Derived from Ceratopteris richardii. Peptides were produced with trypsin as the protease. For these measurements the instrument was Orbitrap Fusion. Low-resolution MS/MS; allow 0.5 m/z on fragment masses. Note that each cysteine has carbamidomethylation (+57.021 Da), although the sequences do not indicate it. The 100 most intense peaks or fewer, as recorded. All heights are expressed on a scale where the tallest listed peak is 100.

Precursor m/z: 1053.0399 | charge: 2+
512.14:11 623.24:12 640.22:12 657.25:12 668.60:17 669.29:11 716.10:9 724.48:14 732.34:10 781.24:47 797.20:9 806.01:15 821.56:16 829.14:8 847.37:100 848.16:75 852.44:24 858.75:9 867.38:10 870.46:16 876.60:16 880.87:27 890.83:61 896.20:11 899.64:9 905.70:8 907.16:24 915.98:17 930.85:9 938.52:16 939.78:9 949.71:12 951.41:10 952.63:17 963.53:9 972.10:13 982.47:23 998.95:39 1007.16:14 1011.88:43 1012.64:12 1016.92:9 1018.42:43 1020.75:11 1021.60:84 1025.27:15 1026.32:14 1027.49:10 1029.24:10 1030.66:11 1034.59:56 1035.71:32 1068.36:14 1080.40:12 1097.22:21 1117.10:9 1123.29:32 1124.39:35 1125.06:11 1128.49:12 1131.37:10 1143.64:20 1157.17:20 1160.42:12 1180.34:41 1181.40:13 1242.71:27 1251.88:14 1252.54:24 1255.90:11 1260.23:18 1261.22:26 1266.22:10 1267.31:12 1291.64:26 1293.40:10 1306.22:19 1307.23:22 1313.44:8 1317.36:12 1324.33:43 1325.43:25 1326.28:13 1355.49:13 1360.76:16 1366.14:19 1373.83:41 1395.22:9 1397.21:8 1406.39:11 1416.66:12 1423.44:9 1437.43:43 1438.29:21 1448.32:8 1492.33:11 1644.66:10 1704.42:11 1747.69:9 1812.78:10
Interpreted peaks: y5 (657.25), y10 (1123.29), y11 (1180.34), y12 (1267.31), y13 (1324.33), y14 (1437.43), y17 2+ (890.83), b7 (781.24), b10 (982.47), b9-H2O (907.16), y11 13C (1181.40), y13 13C (1325.43), y14 13C (1438.29)
Top hit: LPNPFVIGSGPPGTNYTVM[Oxidation]K (90%)
PTMs: oxidation on M19
Calculated mass: 2104.0663 Da
Share of listed intensity explained: 20%
Cleavages seen: 7 of 19
Taxon: Ceratopteris richardii
Precursor neutral mass: 2104.065 Da